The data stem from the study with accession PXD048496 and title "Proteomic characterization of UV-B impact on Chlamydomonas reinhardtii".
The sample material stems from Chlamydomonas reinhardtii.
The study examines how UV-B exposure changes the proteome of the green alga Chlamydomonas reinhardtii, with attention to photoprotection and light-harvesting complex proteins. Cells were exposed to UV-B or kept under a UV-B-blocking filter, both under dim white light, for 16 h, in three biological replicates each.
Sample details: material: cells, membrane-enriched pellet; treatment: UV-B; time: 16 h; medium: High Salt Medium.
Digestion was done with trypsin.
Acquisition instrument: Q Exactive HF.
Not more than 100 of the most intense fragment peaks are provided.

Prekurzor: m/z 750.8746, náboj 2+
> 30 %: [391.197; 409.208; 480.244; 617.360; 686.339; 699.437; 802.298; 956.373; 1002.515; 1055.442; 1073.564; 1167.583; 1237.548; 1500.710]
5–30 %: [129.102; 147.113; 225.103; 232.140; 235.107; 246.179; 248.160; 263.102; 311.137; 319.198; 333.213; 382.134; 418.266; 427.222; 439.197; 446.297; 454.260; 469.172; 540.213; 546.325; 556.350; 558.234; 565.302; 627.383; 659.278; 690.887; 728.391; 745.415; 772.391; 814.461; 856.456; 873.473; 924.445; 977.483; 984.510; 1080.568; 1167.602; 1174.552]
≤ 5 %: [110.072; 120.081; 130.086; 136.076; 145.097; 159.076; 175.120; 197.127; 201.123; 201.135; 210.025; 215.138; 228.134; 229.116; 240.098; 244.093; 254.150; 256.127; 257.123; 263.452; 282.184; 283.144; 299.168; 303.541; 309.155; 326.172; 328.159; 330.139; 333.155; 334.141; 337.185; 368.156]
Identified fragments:
y1 +K 147.113
y2 +V 246.179
y3 +S 333.213
y4 +L 446.297
y7 +PGV 699.437
y8 +D 814.461
y10 +HE 1080.568
y11 +S 1167.602
b2 +DF 263.102
b3 +A 334.141
b5 +SH 558.234
b7 +ED 802.298
b9 +PG 956.373
b10 +V 1055.442
y1-H2O 129.102
y1-NH3 130.086
b12-H2O 1237.548
a2 235.107
internal AS 159.076
internal LS 201.123
internal PGV 254.150
internal HED 382.134
imm. H 110.072
imm. F 120.081
Putative peptide: DFASHEDPGVLSVK
Confidence: highly likely, 90%
Lower-ranked matches: n/a
Molecular formula: C66H101N17O23 | Intensity explained: 41% | Backbone bonds with an ion: 11 of 13 | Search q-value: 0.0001 | From protein: Transaldolase (CHLRE_01g032650v5, A0A2K3E6V1) | Species: Chlamydomonas reinhardtii | Precursor neutral mass: 1499.735 Da | Residues whose order the peaks leave open: D1-F2, P8-G9